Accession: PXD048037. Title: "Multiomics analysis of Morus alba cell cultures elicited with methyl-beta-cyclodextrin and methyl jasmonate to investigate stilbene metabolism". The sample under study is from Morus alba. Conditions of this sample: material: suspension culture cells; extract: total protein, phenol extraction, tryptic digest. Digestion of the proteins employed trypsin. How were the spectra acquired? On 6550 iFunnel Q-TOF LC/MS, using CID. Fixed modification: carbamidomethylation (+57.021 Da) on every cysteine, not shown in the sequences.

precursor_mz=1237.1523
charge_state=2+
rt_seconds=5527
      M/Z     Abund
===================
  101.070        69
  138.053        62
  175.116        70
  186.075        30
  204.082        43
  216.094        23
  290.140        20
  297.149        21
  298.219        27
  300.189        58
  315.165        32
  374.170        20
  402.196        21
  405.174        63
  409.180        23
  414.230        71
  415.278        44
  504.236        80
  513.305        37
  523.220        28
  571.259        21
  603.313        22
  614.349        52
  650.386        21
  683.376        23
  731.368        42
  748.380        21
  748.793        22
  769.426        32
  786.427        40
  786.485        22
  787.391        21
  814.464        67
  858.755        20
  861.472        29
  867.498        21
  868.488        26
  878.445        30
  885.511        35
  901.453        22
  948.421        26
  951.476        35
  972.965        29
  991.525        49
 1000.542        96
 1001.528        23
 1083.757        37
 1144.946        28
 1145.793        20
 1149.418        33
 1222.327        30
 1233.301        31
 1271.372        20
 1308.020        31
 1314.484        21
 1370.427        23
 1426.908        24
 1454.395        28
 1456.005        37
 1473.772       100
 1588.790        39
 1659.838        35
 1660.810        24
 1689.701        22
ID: VSQVVTSLADPSANIIFGAVVDDR [firm, 99%]
Modifications: none | Chemical formula: C108H177N29O37 | Precursor mass error: +1.6 ppm | Share of listed intensity explained: 47% | Bonds covered: 14 of 23 | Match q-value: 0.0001 | Observed mass: 2472.290 Da
Annotation: {"y1 +R": 175.116, "y3 +DD": 405.174, "y4 +V": 504.236, "y5 +V": 603.313, "y7 +GA": 731.368, "y8 +F": 878.445, "y9 +I": 991.525, "y14": 1473.772, "y15 +D": 1588.790, "y16 +A": 1659.838, "b3 +VSQ": 315.165, "b4 +V": 414.230, "b5 +V": 513.305, "b6 +T": 614.349, "b8 +SL": 814.464, "b9 +A": 885.511, "b10 +D": 1000.542, "b7-H2O": 683.376, "b9-H2O": 867.498, "b9-NH3": 868.488, "immonium Q": 101.070}